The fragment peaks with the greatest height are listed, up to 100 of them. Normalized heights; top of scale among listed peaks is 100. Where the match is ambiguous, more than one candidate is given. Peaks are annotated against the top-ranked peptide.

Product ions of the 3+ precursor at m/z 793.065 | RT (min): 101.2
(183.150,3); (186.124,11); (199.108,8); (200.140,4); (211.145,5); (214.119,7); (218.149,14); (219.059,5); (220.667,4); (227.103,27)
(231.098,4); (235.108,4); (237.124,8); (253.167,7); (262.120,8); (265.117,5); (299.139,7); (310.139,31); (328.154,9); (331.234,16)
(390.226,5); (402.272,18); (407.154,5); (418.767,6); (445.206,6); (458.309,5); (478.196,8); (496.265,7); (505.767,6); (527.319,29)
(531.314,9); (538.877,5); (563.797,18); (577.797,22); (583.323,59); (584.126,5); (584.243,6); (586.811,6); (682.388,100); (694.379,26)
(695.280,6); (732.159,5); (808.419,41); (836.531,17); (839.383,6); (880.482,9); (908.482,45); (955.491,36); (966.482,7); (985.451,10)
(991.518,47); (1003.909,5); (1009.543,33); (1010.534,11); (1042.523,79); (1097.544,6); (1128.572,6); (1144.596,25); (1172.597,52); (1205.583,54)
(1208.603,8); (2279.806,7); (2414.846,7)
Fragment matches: 199.11 int PT, 200.14 y(2)-H2O, 218.15 y(2), 227.10 int PE, 231.10 int ET, 235.11 int SF, 237.12 int TY-CO, 253.17 b(2)-NH3, 262.12 int FN, 265.12 int TY, 310.14 int PET-H2O, 328.15 int PET, 331.23 y(3), 390.23 b(7)^2, 402.27 y(4), 407.15 int NYE, 478.20 int NYEA, 496.27 b(9)-H2O^2, 531.31 y(5), 577.80 b(10)-H2O^2, 583.32 b(5), 682.39 b(6), 694.38 y(6), 808.42 y(7), 908.48 b(8), 955.49 y(8), 991.52 b(9)-H2O, 1009.54 b(9), 1042.52 y(9), 1144.60 a(10), 1172.60 b(10), 1205.58 y(10)
Possible identities:
1) LRPTDVPETYYSFNYEALAK: very strong, 99%
Explained intensity: 77%; Backbone bonds with an ion: 14 of 19; Source protein: Ectonucleotide pyrophosphatase/phosphodiesterase family member 1 (Enpp1, P06802); Position in protein: 439-458; Organism: Mus musculus; Precursor neutral mass: 2376.173 Da; Stretches of unproven order: L1-D5, A19-K20

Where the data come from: Sample from Mus musculus. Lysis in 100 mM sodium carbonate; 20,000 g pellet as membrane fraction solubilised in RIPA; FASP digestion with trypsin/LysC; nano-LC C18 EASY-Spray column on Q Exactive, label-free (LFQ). The sample: strain: A20; tumor type: B cell lymphoma; extract: membrane-enriched fraction. Digestion of the proteins employed trypsin. Instrument used: Q Exactive. Fragmentation used: HCD.